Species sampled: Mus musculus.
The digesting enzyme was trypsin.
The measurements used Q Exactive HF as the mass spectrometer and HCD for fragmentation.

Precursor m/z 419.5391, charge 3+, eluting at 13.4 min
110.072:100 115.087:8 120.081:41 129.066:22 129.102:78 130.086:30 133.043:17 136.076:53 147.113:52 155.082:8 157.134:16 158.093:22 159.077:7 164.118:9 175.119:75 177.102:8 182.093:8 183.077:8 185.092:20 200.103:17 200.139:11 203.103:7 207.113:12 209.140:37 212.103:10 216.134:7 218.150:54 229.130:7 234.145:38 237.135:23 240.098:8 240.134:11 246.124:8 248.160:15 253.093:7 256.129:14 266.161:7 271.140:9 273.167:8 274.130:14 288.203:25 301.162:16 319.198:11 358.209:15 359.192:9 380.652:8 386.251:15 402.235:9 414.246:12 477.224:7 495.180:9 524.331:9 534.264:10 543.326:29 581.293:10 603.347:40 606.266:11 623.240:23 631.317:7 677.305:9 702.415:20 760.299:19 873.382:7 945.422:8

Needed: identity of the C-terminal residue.
Residue: arginine (R).

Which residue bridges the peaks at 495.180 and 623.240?
The residue matching the gap of 128.060 is glutamine (Q), residue mass 128.059.

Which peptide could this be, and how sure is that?
LAQALHQC[Carbamidomethyl]C[Carbamidomethyl]R
Confidence in the match: near certain, 99%

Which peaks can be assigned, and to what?
110.072	imm. H
175.119	y1
623.240	y4
158.093	y1-NH3
760.299	y5
133.043	imm. C(cam)
157.134	a2
495.180	y3
271.140	int AQA
380.652	y5++
873.382	y6

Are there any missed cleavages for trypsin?
None.

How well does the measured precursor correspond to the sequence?
Against the calculated m/z of 419.5377, the error is +3.2 ppm.

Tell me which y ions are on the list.
y1, y3, y4, y5 and y6.